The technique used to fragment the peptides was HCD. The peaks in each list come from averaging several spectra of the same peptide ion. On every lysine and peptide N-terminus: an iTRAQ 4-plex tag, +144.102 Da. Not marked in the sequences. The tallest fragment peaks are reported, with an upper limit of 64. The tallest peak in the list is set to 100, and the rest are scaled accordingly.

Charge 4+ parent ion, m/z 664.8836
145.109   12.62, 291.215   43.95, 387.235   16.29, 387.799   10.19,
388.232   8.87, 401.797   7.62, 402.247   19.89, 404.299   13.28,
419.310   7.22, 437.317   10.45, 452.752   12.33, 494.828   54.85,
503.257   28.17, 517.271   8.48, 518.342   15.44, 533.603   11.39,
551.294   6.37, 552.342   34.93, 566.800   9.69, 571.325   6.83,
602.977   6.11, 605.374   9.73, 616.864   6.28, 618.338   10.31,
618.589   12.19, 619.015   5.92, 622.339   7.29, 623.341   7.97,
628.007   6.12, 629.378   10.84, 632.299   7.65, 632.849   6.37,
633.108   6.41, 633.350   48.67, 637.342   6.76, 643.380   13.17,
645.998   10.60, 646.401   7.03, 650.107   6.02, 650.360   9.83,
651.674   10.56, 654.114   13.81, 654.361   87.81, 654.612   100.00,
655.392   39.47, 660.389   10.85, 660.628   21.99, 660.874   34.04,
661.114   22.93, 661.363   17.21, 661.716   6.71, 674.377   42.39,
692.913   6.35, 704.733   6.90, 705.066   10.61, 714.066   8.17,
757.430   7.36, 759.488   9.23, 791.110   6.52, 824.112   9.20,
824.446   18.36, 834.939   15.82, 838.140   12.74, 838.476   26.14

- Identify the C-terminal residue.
  Lysine (K).

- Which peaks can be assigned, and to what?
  {"y1": 291.215, "y2": 404.299, "y3": 518.342, "y4": 646.401, "y5": 759.488, "y8(2+)": 655.392, "y11(2+)": 834.939, "b3(2+)": 401.797, "b4(2+)": 437.317, "b5(2+)": 494.828, "b6(2+)": 552.342, "b7(2+)": 616.864, "b8(2+)": 674.377, "b11(3+)": 633.350, "y4-NH3": 629.378, "prec-NH3(4+)": 660.628, "internal DYK": 551.294, "whole tag": 145.109, "prec-NH3(4+) M+1": 660.874, "prec-NH3(4+) M+2": 661.114, "prec-NH3(4+) M+3": 661.363}

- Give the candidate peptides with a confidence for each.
  KKLADDEDYKDIQNLK
P(correct): 99%
Next best: -

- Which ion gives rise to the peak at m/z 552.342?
  That peak, m/z 552.342, is b6(2+): the first 6 residues (KKLADD), charge 2+.